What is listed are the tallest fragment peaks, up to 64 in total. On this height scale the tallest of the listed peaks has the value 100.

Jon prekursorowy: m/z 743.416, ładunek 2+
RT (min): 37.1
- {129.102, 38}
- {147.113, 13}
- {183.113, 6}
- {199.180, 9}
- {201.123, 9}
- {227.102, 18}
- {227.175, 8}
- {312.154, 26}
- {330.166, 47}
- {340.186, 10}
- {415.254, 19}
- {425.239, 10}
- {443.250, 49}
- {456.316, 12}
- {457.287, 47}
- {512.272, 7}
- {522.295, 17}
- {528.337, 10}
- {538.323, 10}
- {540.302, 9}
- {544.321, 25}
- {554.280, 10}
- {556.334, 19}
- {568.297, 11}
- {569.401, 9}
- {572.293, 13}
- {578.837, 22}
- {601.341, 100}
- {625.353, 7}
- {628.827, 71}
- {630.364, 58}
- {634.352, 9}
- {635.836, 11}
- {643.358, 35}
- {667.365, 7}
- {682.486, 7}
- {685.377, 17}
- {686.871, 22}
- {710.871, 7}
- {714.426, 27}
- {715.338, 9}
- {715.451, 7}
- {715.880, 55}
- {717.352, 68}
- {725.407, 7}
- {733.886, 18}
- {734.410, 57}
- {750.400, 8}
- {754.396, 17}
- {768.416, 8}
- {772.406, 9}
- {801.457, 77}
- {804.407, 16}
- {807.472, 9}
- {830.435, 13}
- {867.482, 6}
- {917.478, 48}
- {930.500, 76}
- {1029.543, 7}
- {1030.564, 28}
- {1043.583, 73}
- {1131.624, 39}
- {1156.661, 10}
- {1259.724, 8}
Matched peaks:
129.102 → y_1-H2O+
147.113 → y_1+
183.113 → b_2-H2O+
199.180 → int IL-CO
201.123 → b_2+
227.175 → int IL
312.154 → b_3-H2O+
330.166 → b_3+
415.254 → a_4+
425.239 → b_4-H2O+
443.250 → b_4+
457.287 → y_4+
522.295 → y_10++
528.337 → a_5+
538.323 → b_5-H2O+
544.321 → y_5+
556.334 → b_5+
578.837 → y_11++
601.341 → y_6+
634.352 → y_12-H2O++
643.358 → y_12++
667.365 → b_6-H2O+
685.377 → b_6+
686.871 → y_13++
714.426 → y_7+
734.410 → parent-H2O++
754.396 → b_7-H2O+
772.406 → b_7+
801.457 → y_8+
867.482 → b_8-H2O+
930.500 → y_9+
1029.543 → b_10+
1043.583 → y_10+
1156.661 → y_11+
Proposed sequence: LSEILESLGSPGRK
Confidence: 99%
Precursor neutral mass: 1484.817 Da

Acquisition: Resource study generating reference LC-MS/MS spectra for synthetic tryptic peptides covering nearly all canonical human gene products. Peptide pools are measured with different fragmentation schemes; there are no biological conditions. Sample details: run type: standard. These are HCD spectra. Source: synthetic peptides.